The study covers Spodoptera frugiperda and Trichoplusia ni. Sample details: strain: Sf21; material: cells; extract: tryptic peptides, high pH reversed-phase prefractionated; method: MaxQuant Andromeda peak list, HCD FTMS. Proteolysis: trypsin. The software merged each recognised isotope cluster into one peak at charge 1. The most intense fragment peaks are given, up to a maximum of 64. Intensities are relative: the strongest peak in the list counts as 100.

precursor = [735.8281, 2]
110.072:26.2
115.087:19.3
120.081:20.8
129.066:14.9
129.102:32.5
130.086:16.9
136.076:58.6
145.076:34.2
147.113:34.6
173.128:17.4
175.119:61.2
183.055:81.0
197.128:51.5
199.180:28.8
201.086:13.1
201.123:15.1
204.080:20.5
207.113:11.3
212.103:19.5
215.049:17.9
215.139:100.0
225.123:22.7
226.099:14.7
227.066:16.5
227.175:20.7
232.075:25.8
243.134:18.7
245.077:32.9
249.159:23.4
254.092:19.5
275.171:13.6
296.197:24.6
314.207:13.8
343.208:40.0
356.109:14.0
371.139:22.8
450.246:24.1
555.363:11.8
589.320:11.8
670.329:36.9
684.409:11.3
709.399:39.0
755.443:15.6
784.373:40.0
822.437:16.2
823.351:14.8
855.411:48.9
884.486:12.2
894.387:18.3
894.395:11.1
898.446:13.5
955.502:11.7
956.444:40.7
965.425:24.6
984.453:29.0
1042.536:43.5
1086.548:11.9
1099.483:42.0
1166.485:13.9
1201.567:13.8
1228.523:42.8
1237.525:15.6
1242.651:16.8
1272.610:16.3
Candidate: EIEDEANGYFQR, 99%
Theoretical neutral mass: 1469.6423 Da
Intensity explained: 33%
Backbone bonds with an ion: 8 of 11
Order not fixed by the main ion series: E1-I2, G8-Y9, F10-Q11
Assigned peaks:
| m/z | ion |
|---|---|
| 120.081 | F immonium |
| 136.076 | Y immonium |
| 175.119 | y1 |
| 215.139 | a2 |
| 225.123 | b2-H2O |
| 243.134 | b2 |
| 450.246 | y3 |
| 670.329 | y5 |
| 784.373 | y6 |
| 855.411 | y7 |
| 984.453 | y8 |
| 1099.483 | y9 |
| 1228.523 | y10 |